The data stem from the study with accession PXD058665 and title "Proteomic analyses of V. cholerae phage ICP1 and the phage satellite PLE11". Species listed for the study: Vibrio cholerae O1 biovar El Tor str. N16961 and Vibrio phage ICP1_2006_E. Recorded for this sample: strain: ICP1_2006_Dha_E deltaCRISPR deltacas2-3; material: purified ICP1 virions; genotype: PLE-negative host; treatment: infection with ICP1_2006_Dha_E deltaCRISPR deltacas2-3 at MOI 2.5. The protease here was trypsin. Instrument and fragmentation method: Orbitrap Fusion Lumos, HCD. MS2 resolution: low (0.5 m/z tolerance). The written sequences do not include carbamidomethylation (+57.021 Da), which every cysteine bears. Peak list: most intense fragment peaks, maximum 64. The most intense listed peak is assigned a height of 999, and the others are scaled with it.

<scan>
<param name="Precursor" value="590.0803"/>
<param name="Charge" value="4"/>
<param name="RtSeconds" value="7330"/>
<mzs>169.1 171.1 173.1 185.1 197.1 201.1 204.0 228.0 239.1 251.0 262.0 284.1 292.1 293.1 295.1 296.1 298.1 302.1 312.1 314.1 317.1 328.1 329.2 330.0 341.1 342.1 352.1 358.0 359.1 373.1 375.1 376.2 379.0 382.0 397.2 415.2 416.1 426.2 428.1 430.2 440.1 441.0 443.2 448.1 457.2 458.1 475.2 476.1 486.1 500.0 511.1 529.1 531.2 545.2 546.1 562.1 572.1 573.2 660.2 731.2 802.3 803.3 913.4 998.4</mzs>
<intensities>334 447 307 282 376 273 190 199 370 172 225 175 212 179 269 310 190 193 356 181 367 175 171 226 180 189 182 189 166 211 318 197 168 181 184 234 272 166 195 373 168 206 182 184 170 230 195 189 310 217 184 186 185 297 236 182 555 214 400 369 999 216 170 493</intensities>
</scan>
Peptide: VASSALSTLTVLTDPVAADDLLGK, 0.90
Mass error: +7.8 ppm
Share of listed intensity explained: 33%
Cleavages seen: 12 of 23
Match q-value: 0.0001
Measured neutral mass: 2356.292 Da
Residues the ladder does not order: V1-A2, S3-A5, S7-L12, T13-D14, P15-V16, G23-K24
Fragment annotation: 204.0 [y2]; 317.1 [y3]; 430.2 [y4]; 545.2 [y5]; 660.2 [y6]; 731.2 [y7]; 802.3 [y8]; 998.4 [y10]; 171.1 [b2]; 416.1 [b5]; 529.1 [b6]; 572.1 [b12 2+]; 913.4 [b10-H2O]; 803.3 [y8 13C]